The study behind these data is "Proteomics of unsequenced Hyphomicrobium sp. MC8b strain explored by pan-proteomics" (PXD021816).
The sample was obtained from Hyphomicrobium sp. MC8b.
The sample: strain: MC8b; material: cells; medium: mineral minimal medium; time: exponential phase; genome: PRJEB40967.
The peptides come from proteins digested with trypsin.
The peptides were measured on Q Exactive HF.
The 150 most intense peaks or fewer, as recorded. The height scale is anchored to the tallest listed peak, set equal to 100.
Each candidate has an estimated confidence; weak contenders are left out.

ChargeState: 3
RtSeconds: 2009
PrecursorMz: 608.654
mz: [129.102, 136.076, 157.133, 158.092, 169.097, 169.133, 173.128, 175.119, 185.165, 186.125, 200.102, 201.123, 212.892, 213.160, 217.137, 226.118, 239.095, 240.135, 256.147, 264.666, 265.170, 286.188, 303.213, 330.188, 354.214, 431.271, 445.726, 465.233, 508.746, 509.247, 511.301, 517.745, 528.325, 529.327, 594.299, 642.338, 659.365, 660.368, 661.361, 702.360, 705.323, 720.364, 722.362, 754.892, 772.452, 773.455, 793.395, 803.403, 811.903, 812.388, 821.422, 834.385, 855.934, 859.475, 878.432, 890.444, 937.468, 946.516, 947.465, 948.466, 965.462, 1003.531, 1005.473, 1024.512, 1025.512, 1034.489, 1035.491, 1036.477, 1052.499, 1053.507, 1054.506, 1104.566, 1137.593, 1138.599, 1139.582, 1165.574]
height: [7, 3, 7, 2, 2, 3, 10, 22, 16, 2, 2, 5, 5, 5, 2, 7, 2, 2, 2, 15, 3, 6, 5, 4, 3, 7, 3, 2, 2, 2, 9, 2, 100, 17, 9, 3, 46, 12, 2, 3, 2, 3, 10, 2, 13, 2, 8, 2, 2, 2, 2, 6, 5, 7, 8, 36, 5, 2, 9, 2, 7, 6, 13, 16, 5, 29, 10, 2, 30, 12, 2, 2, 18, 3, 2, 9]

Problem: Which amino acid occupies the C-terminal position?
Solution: Residue: arginine (R).

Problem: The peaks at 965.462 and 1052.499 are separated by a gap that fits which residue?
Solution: A gap of 87.037 fits serine (S), residue mass 87.032.

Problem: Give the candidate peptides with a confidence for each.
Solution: LSDRFTTGSSIMPQKR
How sure: secure
Other candidates: n/a

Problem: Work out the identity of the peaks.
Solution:
y1: 175.119
y2: 303.213
y3: 431.271
y4: 528.325
y4^2: 264.666
y5: 659.365
y5^2: 330.188
y6: 772.452
y7: 859.475
y8: 946.516
y9: 1003.531
y10: 1104.566
y13^2: 754.892
y15^2: 855.934
b2: 201.123
b6: 720.364
b7: 821.422
b8: 878.432
b9: 965.462
b10: 1052.499
b11: 1165.574
y1-17: 158.092
y2-17: 286.188
y4-17: 511.301
y5-17: 642.338
b6-18: 702.360
b7-18: 803.403
b9-18: 947.465
b10-18: 1034.489
b10-18^2: 517.745
a2: 173.128
a9: 937.468
a11: 1137.593
PQ internal: 226.118
PQK internal: 354.214
y4^2+i: 265.170
y4+i: 529.327
y5+i: 660.368
y6+i: 773.455
b9-18+i: 948.466
b10-18+i: 1035.491
b10+i: 1053.507
b10+2i: 1054.506
a11+i: 1138.599